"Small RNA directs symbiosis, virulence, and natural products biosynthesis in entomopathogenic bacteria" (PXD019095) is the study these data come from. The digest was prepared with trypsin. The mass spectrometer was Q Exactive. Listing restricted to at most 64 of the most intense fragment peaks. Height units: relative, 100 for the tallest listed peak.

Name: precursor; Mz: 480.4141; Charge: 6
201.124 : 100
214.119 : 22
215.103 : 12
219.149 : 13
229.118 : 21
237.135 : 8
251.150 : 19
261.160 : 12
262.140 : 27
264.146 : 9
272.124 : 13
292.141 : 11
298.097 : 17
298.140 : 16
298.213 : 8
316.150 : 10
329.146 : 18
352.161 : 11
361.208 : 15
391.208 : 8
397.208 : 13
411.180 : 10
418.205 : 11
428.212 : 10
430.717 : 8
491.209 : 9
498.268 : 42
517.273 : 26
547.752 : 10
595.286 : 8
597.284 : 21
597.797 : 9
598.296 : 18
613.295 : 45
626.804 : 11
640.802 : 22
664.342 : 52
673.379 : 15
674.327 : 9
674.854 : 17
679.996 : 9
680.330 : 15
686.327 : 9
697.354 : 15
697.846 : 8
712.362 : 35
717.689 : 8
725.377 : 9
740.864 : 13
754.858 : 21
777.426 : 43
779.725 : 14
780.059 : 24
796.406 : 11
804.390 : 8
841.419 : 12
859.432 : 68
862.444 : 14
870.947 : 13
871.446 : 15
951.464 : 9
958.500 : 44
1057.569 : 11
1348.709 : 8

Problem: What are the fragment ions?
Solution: b3 = 214.119, y2 = 262.140, internal GVD = 272.124, internal PGH = 292.141, internal DLS-H2O = 298.140, internal DLS = 316.150, internal GGVD = 329.146, internal VN[Deamidated]H = 352.161, y3 = 361.208, internal PGHV = 391.208, internal LHC[Carbamidomethyl] = 411.180, b5 = 428.212, y4 = 498.268, y5-H2O = 595.286, y5 = 613.295, y12^2 = 674.854, y18^3 = 679.996, y18^3 M+1 = 680.330, y6 = 712.362, y19^3 = 717.689, y13^2 = 725.377, y21^3 = 779.725, y21^3 M+1 = 780.059, y7-H2O = 841.419, y7 = 859.432, y16^2 = 870.947, y16^2 M+1 = 871.446, y8 = 958.500, y9 = 1057.569, y12 = 1348.709

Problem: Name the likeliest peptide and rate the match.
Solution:
* VGGVDLSVLHC[Carbamidomethyl]PGHTPGHVVFVN[Deamidated]HVDK | high, 99%

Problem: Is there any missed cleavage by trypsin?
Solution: Missed sites: 0.

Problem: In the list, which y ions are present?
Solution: y2, y3, y4, y5, y6, y7, y8, y9, y12, y13, y16, y18, y19 and y21.